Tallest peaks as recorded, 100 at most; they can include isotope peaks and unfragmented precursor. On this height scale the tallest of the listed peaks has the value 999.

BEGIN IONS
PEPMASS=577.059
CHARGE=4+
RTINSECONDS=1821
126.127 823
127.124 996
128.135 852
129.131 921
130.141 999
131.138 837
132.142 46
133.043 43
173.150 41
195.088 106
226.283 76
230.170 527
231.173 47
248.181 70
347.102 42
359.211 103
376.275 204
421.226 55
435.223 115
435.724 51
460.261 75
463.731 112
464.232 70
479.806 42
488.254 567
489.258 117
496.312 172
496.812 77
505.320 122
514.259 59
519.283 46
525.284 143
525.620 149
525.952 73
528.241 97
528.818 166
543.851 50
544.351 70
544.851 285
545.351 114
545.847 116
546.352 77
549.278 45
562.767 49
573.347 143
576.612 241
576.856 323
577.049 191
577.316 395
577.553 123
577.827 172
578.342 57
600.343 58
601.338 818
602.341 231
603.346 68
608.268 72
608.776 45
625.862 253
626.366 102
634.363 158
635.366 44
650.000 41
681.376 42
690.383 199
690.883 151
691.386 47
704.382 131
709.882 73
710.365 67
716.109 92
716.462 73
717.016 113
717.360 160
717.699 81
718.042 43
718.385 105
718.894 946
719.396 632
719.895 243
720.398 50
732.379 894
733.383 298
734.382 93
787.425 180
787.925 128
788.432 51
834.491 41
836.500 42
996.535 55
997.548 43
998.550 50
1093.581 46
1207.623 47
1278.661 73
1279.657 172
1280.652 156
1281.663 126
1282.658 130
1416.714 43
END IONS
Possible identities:
#1 [+229.1629]-EELMHGEC[+57.0215]VK[+229.1629]EEK[+229.1629] (almost certain)
Monoisotopic mass: 2304.2062 Da
Source protein: Box C/D snoRNA protein 1 (ZNHIT6, Q9NWK9)
Location: 174-186
Measured neutral mass: 2304.207 Da
Residues whose order the peaks leave open: none
Fragment annotation:
376.275 → y1 +K[+229.1629]
505.320 → y2 +E
634.363 → y3 +E
496.312 → y4^2 +K[+229.1629]
545.847 → y5^2 +V
625.862 → y6^2 +C[+57.0215]
690.383 → y7^2 +E
718.894 → y8^2 +G
787.425 → y9^2 +H
525.284 → y9^3
359.211 → b1 +[+229.1629]-E
488.254 → b2 +E
601.338 → b3 +L
732.379 → b4 +M
435.223 → b5^2 +H
463.731 → b6^2 +G
608.268 → b8^2 +EC[+57.0215]
681.376 → y7-H2O^2
709.882 → y8-H2O^2
460.261 → a2
573.347 → a3
704.382 → a4
195.088 → internal HG
347.102 → internal GEC[+57.0215]
133.043 → immonium C(cam)
230.170 → whole tag
126.127 → tag reporter
127.124 → tag reporter
128.135 → tag reporter
129.131 → tag reporter
130.141 → tag reporter
131.138 → tag reporter
132.142 → tag reporter iso1
231.173 → whole tag iso1
435.724 → b5^2 iso1
464.232 → b6^2 iso1
489.258 → b2 iso1
496.812 → y4^2 iso1
525.620 → y9^3 iso1
525.952 → y9^3 iso2
546.352 → y5^2 iso1
602.341 → b3 iso1
603.346 → b3 iso2
626.366 → y6^2 iso1
635.366 → y3 iso1
690.883 → y7^2 iso1
691.386 → y7^2 iso2
719.396 → y8^2 iso1
719.895 → y8^2 iso2
720.398 → y8^2 iso3
733.383 → b4 iso1
734.382 → b4 iso2
787.925 → y9^2 iso1
788.432 → y9^2 iso2

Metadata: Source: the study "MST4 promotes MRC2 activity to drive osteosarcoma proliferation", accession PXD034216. Origin (species): Homo sapiens. Recorded for this sample: strain: SaOS-2; material: osteosarcoma cells; tmt mix: MST4 overexpression and empty vector control, three replicates each. Peptides were produced with trypsin as the protease. Run on Orbitrap Fusion, fragmented with HCD.